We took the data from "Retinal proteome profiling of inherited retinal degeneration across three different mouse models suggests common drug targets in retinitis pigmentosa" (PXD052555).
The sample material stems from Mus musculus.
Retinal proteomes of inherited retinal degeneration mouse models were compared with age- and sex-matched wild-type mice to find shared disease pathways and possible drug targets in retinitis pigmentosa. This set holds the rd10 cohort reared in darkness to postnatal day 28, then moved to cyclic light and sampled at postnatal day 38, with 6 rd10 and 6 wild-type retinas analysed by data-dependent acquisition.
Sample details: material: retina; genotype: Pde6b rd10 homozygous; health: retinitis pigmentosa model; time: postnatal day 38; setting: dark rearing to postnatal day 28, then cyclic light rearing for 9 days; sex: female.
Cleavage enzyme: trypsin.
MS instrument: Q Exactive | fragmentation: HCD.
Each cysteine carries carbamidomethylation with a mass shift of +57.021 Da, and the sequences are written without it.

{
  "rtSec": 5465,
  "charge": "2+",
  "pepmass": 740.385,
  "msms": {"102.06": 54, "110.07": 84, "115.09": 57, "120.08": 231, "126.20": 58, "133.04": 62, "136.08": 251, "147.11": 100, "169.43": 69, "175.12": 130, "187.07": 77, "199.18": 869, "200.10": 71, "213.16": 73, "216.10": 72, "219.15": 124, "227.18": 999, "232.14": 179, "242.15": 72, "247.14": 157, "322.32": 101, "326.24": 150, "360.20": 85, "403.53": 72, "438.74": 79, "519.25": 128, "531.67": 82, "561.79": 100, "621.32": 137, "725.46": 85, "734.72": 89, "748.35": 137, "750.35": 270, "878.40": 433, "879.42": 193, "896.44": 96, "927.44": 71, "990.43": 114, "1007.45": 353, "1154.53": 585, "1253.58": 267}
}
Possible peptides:
1) LIVFEQENFQGR 99%
Chemical formula: C67H102N18O20
Share of listed intensity explained: 70%
Cleavages seen: 9 of 11
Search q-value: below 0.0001
Species: Mus musculus
Stretches of unproven order: N8-F9
Fragment assignments: 175.12 y1; 232.14 y2; 360.20 y3; 621.32 y5; 750.35 y6; 878.40 y7; 1007.45 y8; 1154.53 y9; 1253.58 y10; 227.18 b2; 326.24 b3; 990.43 y8-NH3; 199.18 a2; 213.16 internal-IV; 219.15 internal-VF-CO; 247.14 internal-VF; 102.06 immonium E; 120.08 immonium F